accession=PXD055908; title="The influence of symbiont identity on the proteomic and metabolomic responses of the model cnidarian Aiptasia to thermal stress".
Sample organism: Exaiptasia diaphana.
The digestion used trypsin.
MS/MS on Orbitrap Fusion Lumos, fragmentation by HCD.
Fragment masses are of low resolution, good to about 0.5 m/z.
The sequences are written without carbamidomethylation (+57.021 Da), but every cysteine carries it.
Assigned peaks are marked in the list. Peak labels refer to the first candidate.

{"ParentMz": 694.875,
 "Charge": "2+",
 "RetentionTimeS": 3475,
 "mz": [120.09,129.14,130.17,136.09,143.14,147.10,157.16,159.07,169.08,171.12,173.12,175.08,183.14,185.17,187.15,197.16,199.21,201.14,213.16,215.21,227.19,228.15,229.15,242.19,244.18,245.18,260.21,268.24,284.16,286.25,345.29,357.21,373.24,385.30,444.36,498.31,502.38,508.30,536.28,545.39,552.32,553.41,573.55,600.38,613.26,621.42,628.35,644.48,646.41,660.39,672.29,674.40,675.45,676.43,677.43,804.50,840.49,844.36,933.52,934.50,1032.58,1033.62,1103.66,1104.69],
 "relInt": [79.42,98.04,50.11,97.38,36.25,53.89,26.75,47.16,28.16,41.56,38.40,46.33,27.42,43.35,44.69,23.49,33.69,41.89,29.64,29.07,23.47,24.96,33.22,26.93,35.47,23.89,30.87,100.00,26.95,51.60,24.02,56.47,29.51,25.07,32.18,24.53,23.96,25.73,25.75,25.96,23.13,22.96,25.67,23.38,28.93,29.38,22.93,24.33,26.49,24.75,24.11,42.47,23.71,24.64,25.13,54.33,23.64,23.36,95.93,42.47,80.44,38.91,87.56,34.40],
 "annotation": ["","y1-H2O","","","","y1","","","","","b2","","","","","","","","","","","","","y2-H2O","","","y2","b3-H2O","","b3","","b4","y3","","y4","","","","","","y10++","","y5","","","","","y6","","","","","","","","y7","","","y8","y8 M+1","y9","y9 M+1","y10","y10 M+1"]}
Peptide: ATIAVECAEALLK (confidence 99%)
Modified residues: only the fixed ones; Calculated mass: 1387.7381 Da; Backbone bonds with an ion: 11 of 12; Protein's organism: Exaiptasia diaphana; Precursor neutral mass: 1387.735 Da; Stretches of unproven order: A1-T2